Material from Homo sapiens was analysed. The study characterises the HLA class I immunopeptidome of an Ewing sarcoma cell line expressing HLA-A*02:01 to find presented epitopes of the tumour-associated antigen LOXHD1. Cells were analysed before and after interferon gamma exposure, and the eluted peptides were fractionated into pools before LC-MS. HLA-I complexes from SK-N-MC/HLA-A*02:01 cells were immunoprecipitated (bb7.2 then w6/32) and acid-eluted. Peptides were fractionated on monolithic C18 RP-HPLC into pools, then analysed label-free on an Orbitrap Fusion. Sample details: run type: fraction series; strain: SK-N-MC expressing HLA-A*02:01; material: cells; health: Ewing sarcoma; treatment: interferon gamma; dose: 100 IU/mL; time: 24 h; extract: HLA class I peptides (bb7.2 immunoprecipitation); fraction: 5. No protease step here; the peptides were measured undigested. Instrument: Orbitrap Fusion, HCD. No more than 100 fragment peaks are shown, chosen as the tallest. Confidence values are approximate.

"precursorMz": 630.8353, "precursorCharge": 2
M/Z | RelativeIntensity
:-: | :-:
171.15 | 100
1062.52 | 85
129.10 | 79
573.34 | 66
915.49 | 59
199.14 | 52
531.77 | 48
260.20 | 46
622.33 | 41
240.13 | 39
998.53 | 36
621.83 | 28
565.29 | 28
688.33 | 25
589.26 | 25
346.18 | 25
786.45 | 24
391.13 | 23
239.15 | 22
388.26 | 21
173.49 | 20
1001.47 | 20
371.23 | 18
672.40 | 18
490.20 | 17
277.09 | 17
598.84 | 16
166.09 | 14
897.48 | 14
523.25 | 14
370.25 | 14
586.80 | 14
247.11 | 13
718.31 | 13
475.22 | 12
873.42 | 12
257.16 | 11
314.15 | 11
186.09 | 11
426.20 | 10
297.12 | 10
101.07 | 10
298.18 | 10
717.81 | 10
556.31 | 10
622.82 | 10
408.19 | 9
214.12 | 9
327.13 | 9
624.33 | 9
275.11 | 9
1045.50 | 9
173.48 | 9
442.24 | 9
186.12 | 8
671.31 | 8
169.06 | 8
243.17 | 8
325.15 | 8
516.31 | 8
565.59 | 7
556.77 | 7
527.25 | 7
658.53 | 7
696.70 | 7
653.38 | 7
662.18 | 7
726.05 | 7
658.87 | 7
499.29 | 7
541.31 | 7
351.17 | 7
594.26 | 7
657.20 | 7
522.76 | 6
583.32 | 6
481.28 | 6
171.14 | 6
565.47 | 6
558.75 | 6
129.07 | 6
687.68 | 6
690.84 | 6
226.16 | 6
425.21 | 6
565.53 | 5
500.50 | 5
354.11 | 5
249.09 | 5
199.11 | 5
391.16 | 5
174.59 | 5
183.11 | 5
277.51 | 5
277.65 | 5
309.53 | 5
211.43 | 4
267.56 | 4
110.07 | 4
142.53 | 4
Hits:
1) VVM[+15.9949]ENVGQQKL: confident
Mods: oxidation on M3; Molecular formula: C53H93N15O18S; Intensity explained: 67%; Protein: ATP-dependent DNA helicase Q1 (RECQL, P46063); Protein's organism: Homo sapiens; Measured neutral mass: 1259.656 Da; Order not fixed by the main ion series: none
Peak annotations: 260.20 y2; 388.26 y3; 516.31 y4; 573.34 y5; 672.40 y6; 786.45 y7; 915.49 y8; 1062.52 y9; 531.77 y9^2; 199.14 b2; 346.18 b3; 475.22 b4; 589.26 b5; 688.33 b6; 873.42 b8; 1001.47 b9; 565.29 b10^2; 243.17 y2-17; 370.25 y3-18; 371.23 y3-17; 499.29 y4-17; 556.31 y5-17; 897.48 y8-18; 998.53 y9-64; 1045.50 y9-17; 522.76 y9-18^2; 523.25 y9-17^2; 624.33 b6-64; 671.31 b6-17; 556.77 b10-17^2; 171.15 a2; 598.84 prec-64^2; 621.83 prec-18^2; 622.33 prec-17^2; 186.09 int. GQ; 186.12 int. NV-28; 214.12 int. NV; 247.11 int. VM[+15.9949]; 249.09 int. M[+15.9949]E-28; 257.16 int. QK; 277.09 int. M[+15.9949]E; 314.15 int. GQQ; 391.13 int. M[+15.9949]EN; 442.24 int. GQQK; 490.20 int. VM[+15.9949]EN; 101.07 imm(Q)